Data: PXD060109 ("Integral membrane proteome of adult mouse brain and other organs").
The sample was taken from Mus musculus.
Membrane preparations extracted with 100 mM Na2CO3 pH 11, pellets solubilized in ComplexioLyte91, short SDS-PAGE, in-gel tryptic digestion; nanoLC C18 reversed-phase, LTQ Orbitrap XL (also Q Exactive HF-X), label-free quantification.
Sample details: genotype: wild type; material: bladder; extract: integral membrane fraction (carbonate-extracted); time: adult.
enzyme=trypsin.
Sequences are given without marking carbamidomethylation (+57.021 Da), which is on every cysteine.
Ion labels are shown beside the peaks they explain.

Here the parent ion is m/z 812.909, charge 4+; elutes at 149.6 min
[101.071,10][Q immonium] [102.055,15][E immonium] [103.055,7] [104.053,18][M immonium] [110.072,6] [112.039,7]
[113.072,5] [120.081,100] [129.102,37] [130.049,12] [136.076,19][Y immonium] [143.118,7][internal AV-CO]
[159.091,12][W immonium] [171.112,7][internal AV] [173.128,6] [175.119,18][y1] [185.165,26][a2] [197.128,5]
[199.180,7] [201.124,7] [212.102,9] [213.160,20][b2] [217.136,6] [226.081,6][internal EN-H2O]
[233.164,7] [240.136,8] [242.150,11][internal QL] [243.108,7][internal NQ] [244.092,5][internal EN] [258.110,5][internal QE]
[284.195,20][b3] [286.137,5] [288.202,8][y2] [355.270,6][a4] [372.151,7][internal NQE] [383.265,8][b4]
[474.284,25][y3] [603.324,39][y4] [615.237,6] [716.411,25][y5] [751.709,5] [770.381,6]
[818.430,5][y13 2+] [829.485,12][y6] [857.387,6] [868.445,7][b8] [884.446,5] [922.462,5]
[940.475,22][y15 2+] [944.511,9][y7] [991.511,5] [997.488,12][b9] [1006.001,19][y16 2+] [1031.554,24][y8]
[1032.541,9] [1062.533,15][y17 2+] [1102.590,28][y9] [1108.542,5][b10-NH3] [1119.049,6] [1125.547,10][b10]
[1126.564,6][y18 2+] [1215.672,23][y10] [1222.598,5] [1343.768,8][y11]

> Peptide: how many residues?
A total of 27 residues.

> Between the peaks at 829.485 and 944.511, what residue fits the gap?
gap=115.026; residue=aspartate (D); residue mass=115.027

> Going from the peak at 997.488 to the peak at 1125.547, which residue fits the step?
Observed 128.059, residue mass 128.059, matched to glutamine (Q).

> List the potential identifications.
1. VLAVNQENEQLMEDYEKLASDLLEWIR [very high, 99%]

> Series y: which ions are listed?
y1, y2, y3, y4, y5, y6, y7, y8, y9, y10, y11, y13, y15, y16, y17 and y18.